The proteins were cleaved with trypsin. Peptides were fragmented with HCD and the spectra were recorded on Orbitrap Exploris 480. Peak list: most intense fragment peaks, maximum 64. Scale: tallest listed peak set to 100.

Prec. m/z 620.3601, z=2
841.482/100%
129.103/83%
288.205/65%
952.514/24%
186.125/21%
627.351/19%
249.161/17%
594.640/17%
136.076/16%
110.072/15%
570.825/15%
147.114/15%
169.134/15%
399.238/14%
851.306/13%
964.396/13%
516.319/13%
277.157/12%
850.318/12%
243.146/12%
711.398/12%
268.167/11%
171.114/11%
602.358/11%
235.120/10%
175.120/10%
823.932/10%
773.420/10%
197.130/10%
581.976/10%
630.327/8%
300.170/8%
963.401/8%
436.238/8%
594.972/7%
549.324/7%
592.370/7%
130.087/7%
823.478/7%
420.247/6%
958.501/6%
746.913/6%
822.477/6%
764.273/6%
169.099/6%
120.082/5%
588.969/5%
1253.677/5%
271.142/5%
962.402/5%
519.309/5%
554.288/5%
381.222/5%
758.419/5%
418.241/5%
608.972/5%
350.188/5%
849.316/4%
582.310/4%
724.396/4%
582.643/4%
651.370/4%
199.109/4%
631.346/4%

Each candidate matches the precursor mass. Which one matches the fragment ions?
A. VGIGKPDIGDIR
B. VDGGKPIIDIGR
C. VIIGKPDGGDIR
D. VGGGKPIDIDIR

Answer: D
The matched b and y ions number 4 for A, 3 for B, 4 for C and 9 for D.

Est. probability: 0.99
Peak labels:
175.120 → y1
288.205 → y2
516.319 → y4
631.346 → y5
841.482 → y7
570.825 → y11^2
271.142 → b4
399.238 → b5
952.514 → b10
823.478 → y7-H2O
129.103 → a2
186.125 → a3
243.146 → a4
300.170 → int. GGGK
554.288 → int. PIDID